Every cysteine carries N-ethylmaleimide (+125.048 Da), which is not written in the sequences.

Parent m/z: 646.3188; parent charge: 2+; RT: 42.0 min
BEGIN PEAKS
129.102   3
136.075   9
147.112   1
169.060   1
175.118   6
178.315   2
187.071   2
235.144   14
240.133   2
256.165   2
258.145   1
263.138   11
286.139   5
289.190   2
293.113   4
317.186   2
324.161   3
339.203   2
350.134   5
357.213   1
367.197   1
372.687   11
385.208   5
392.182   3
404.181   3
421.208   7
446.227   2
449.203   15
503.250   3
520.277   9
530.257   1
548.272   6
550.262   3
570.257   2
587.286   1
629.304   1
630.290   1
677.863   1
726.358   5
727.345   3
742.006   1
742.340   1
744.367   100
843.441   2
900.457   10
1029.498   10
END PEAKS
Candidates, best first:
1. VYEGVPPPYDR (confidence 0.99)
Formula: C60H86N14O18
Theoretical neutral mass: 1290.6245 Da
Mass error: -1.1 ppm
Intensity explained: 87%
Cleavages seen: 7 of 10
Order taken from the database: V1-Y2, P8-D10
Ion assignments: 175.118 is y1 | 550.262 is y4 | 324.161 is y5^2 | 744.367 is y6 | 372.687 is y6^2 | 843.441 is y7 | 900.457 is y8 | 1029.498 is y9 | 263.138 is b2 | 392.182 is b3 | 449.203 is b4 | 548.272 is b5 | 629.304 is y5-H2O | 630.290 is y5-NH3 | 726.358 is y6-H2O | 727.345 is y6-NH3 | 530.257 is b5-H2O | 235.144 is a2 | 421.208 is a4 | 520.277 is a5 | 169.060 is int. EG-H2O | 187.071 is int. EG | 286.139 is int. EGV | 293.113 is int. YE | 350.134 is int. YEG | 570.257 is int. PPPYD | 136.075 is Imm-Y

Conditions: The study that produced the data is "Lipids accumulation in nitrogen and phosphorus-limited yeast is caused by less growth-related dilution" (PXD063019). The study's record names Yarrowia lipolytica and Rhodotorula toruloides. The enzyme used for digestion was trypsin. Fragmentation used: HCD.